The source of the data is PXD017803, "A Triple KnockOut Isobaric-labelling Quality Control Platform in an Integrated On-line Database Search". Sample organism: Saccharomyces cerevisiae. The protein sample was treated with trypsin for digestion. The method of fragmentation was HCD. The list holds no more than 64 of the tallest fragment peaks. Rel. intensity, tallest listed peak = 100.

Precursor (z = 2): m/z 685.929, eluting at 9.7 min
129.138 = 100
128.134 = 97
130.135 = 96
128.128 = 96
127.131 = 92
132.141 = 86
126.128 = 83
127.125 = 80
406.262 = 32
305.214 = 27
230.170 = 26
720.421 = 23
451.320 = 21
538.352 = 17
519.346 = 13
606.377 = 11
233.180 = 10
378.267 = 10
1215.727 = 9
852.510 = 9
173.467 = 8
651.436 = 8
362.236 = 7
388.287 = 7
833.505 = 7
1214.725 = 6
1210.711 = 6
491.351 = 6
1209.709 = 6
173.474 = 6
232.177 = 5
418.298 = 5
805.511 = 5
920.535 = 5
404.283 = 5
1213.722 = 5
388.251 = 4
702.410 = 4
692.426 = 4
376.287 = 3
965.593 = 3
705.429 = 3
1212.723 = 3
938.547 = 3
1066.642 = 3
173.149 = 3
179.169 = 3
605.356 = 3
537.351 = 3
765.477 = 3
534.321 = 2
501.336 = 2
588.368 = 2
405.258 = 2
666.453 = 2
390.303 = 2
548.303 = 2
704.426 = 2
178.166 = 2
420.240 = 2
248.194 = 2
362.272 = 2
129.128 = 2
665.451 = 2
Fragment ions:
451.32	y1 +K[+304.2054]
538.35	y2 +S
651.44	y3 +L
765.48	y4 +N
852.51	y5 +S
965.59	y6 +I
406.26	b1 +[+304.2054]-T
519.35	b2 +I
606.38	b3 +S
720.42	b4 +N
833.51	b5 +L
920.54	b6 +S
501.34	b2-H2O
588.37	b3-H2O
702.41	b4-H2O
378.27	a1
491.35	a2
692.43	a4
805.51	a5
305.21	intact tag
Candidates, best first:
- [+304.2054]-TISNLSK[+304.2054]: secure
Modified residues: an iTRAQ 8-plex tag on the N-terminus and an iTRAQ 8-plex tag on K7
Explained intensity: 19%
Backbone bonds with an ion: 6 of 6
From protein: Aldehyde reductase YPR1 (YPR1, Q12458)
Taxon: Saccharomyces cerevisiae
Observed mass: 1369.843 Da